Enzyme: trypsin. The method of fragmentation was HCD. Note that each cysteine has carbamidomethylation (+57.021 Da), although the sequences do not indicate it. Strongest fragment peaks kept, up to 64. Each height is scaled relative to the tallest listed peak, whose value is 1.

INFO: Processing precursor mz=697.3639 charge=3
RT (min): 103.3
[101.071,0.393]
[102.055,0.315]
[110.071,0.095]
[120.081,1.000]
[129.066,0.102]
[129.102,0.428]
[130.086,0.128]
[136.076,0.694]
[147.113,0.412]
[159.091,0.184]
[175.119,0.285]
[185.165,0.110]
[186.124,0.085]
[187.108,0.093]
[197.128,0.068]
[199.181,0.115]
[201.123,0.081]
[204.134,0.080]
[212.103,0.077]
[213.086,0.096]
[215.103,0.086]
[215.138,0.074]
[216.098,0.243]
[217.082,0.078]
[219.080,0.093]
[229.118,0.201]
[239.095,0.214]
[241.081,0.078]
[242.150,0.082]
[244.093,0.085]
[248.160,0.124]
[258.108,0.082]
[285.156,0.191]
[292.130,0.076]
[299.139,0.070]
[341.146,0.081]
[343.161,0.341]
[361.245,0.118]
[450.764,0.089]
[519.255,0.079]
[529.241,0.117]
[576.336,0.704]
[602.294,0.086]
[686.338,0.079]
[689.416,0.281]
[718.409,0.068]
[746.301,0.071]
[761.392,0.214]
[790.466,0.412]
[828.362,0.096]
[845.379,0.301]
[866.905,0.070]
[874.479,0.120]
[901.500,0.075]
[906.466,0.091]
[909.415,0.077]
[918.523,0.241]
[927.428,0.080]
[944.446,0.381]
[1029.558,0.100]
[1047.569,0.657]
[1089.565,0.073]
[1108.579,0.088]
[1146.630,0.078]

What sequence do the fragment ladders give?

The precursor's neutral mass is 2089.070 Da, given m/z 697.3639 and charge 3+.

The y ladder begins at 19.018 (water plus a proton) and is read from the C-terminus:
y1 147.113: +128.095 = K
y2 248.160: +101.047 = T
y3 361.245: +113.085 = L/I
y5 576.336: +215.091 = a mass that would fit N + T, or Q + S
y6 689.416: +113.080 = L/I
y7 790.466: +101.050 = T
y8 918.523: +128.057 = Q
y9 1047.569: +129.046 = E
y10 1146.630: +99.061 = V
The whole peptide (MH+) lies 943.45 above the last y ion, matching a gap, left open

b-ion ladder, read starting at the N-terminus, from a single proton (1.007):
b2 215.103: +214.096 = a mass that would fit D + V
b3 343.161: +128.058 = Q
b4 529.241: +186.080 = W
b(n) 845.379: +316.138 = a mass that would fit C(+57.02) + R
b(n) 944.446: +99.067 = V

These steps get as far as (214.096 Da)QW(316.138 Da)VVEQTL(215.091 Da)LTK, leaving the gaps open. I and L are not distinguished.

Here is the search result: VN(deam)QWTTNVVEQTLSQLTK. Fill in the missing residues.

VN(deam) weighs 214.095, for the gap of 214.096.
TTN weighs 316.138, for the gap of 316.138.
SQ weighs 215.091, for the gap of 215.091.
Peptide mass: 2089.069 Da (calculated).

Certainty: very strong, 98%
Annotated peaks: 101.07: imm. Q, 102.06: imm. E, 129.10: y1-H2O, 130.09: y1-NH3, 147.11: y1, 159.09: imm. W, 187.11: a2, 197.13: internal TL-H2O, 201.12: internal LS, 215.10: b2, 215.14: internal TL, 216.10: internal TN, 229.12: internal VE, 242.15: internal QL, 244.09: internal N(deam)Q, 248.16: y2, 258.11: internal EQ, 343.16: b3, 361.25: y3, 450.76: y8-H2O++, 529.24: b4, 576.34: y5, 689.42: y6, 790.47: y7, 828.36: b7-NH3, 845.38: b7, 901.50: y8-NH3, 918.52: y8, 927.43: b8-NH3, 944.45: b8, 1029.56: y9-H2O, 1047.57: y9, 1146.63: y10